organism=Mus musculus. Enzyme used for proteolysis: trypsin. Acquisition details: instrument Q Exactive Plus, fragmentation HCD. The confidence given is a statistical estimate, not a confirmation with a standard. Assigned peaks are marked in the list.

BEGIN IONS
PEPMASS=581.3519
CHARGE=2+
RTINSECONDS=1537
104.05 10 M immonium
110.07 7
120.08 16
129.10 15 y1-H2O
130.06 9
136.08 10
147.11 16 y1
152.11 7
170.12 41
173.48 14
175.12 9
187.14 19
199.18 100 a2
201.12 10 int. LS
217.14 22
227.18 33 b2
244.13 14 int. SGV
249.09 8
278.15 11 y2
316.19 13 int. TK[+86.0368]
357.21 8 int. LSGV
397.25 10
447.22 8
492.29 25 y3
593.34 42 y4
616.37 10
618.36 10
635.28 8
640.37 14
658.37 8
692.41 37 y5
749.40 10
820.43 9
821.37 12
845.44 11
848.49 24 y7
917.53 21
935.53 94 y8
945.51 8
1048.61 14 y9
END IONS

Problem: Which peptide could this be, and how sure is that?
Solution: ILSGVVTK[+86.0368]MK (90%)

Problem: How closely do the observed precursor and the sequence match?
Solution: The m/z should be 581.3492 in theory, so the error is +4.6 ppm.

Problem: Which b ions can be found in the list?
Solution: b2.